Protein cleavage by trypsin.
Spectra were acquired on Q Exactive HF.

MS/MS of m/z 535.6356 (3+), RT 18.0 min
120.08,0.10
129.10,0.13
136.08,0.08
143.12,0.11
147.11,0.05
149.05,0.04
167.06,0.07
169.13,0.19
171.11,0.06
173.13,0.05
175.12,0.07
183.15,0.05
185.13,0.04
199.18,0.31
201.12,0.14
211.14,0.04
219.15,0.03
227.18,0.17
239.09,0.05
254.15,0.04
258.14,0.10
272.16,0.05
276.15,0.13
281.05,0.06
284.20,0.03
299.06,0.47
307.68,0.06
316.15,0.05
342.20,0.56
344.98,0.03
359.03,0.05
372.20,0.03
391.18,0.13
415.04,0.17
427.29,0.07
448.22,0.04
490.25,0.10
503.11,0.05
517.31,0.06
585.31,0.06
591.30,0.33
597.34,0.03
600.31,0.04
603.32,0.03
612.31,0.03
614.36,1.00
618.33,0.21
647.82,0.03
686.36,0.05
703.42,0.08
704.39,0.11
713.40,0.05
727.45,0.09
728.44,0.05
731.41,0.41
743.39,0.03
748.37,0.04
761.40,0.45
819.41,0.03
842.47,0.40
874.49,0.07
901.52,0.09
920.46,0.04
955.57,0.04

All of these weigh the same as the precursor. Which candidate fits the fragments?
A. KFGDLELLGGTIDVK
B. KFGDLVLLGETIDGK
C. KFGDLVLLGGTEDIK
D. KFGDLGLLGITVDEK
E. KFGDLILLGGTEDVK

D, i.e. KFGDLGLLGITVDEK. In terms of matched b and y ions, the counts are 2 for A, 2 for B, 2 for C, 12 for D and 4 for E.

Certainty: 99%
Ion assignments:
147.11 y1
276.15 y2
391.18 y3
490.25 y4
591.30 y5
704.39 y6
761.40 y7
874.49 y8
448.22 b4
618.33 b6
731.41 b7
901.52 b9
129.10 y1-H2O
258.14 y2-H2O
743.39 y7-H2O
372.20 y7-H2O²⁺
600.31 b6-H2O
713.40 b7-H2O
703.42 a7
254.15 internal-GIT-H2O
272.16 internal-GIT
284.20 internal-LGL
316.15 internal-TVD
120.08 immonium F